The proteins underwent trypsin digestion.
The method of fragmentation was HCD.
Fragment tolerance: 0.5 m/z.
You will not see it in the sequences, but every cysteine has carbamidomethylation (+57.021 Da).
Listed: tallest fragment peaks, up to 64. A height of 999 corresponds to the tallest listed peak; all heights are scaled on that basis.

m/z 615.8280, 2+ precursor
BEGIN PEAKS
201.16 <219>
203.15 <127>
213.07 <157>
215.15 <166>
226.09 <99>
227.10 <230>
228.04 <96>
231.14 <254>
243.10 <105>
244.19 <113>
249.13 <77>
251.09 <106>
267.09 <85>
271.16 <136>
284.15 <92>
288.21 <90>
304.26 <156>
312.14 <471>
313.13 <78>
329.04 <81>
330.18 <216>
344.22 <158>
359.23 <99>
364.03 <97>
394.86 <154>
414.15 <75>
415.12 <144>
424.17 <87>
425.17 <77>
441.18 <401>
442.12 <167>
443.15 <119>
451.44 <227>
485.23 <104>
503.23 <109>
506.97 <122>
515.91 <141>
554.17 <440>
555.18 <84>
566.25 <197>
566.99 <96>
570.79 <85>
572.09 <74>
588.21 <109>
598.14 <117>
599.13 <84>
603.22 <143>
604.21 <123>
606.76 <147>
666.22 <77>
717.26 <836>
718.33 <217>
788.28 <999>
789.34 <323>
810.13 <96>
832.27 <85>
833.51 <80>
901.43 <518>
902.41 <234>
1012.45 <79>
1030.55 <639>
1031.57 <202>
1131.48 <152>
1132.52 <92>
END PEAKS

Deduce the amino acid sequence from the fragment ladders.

The neutral mass of the precursor (m/z 615.8280, 2+) is 1229.641 Da.

Reading from the C-terminal end, the y series starts at water plus a proton (19.018):
y2 304.26: +285.24 = a mass that would fit E + R, or V + W
y3 441.18: +136.92 = H
y4 554.17: +112.99 = L/I
y5 717.26: +163.09 = Y
y6 788.28: +71.02 = A
y7 901.43: +113.15 = L/I
y8 1030.55: +129.12 = E
y9 1131.48: +100.93 = T
Step from the final y ion to the whole peptide (MH+): 99.17 = V

From the N-terminus, the b series, with one proton (1.007) as its origin:
b2 201.16: +200.15 = a mass that would fit A + E, or L/I + S, or T + V
b3 330.18: +129.02 = E

The steps fix VTELAYLH[285.24 Da], where a mass stands for residues that they leave open. L = Leu or Ile.

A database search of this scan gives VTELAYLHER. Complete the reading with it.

The gap of 285.24 is ER, calculated 285.144.
The whole peptide comes to 1229.640 Da, against 1229.641 measured.

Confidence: 99%
Peak assignments: 201.16 [b2], 304.26 [y2], 312.14 [b3-H2O], 330.18 [b3], 359.23 [y5 2+], 394.86 [y6 2+], 415.12 [a4], 424.17 [y3-NH3], 441.18 [y3], 451.44 [y7 2+], 515.91 [y8 2+], 554.17 [y4], 555.18 [y4 isotope], 566.25 [y9 2+], 606.76 [precursor-H2O 2+], 717.26 [y5], 718.33 [y5 isotope], 788.28 [y6], 789.34 [y6 isotope], 901.43 [y7], 902.41 [y7 isotope], 1012.45 [y8-H2O], 1030.55 [y8], 1031.57 [y8 isotope], 1131.48 [y9], 1132.52 [y9 isotope]